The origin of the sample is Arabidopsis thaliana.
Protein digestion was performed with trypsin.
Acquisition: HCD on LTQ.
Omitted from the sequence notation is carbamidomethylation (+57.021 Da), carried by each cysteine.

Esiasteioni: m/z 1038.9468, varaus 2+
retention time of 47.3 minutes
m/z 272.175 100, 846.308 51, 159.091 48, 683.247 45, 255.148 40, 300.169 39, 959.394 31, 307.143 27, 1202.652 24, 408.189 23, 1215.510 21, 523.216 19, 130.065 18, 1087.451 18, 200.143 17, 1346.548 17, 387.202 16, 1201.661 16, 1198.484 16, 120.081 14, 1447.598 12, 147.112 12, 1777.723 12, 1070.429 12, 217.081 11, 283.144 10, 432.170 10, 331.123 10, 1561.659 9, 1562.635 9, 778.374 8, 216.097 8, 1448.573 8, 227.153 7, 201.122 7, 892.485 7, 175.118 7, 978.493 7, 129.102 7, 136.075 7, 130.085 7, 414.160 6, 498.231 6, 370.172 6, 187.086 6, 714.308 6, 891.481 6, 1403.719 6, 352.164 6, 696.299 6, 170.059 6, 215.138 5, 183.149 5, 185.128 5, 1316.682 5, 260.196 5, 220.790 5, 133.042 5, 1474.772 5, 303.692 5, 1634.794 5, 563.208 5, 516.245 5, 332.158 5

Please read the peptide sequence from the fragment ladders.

The precursor's neutral mass is 2075.879 Da, given m/z 1038.9468 and charge 2+.

Reading the y ions from the C-terminus, with water plus a proton (19.018) as the start:
y1 147.112: +128.094 = K
y2 307.143: +160.031 = C(+57.02)
y3 408.189: +101.046 = T
y4 523.216: +115.027 = D
y5 683.247: +160.031 = C(+57.02)
y6 846.308: +163.061 = Y
y7 959.394: +113.086 = L/I
y8 1087.451: +128.057 = Q
y9 1215.510: +128.059 = Q
y10 1346.548: +131.038 = M
y11 1447.598: +101.050 = T
y(n) 1777.723: +330.125 = an unassigned stretch
Remainder from the last y ion to MH+: 299.16 = perhaps L/I + W (order unknown)

Beginning at a proton (1.007), read the b ions from the N-terminus:
b2 300.169: +299.162 = perhaps L/I + W (order unknown)
b3 387.202: +87.033 = S
b4 516.245: +129.043 = E

b 516.245 plus y 1447.598 differs from the neutral mass plus two protons by 114.05 = N

What the steps support is [299.162 Da]SENTMQQLYCDTCK; they leave the rest open. Mass does not tell L from I, so L stands for either.

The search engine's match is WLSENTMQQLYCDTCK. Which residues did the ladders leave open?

299.162 Da is WL, whose residues add up to 299.163.
The whole peptide comes to 2075.875 Da, against 2075.879 measured.

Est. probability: 0.99
Marked peaks:
272.175  a2
846.308  y6
159.091  imm W
683.247  y5
300.169  b2
959.394  y7
307.143  y2
408.189  y3
1215.510  y9
523.216  y4
1087.451  y8
1346.548  y10
387.202  b3
1198.484  y9-17
1447.598  y11
147.112  y1
1777.723  y14
1070.429  y8-17
217.081  internal SE
432.170  internal SENT
331.123  internal SEN
216.097  internal NT
201.122  internal LS
129.102  y1-18
136.075  imm Y
130.085  y1-17
498.231  b4-18
714.308  b6-17
133.042  imm C(cam)
516.245  b4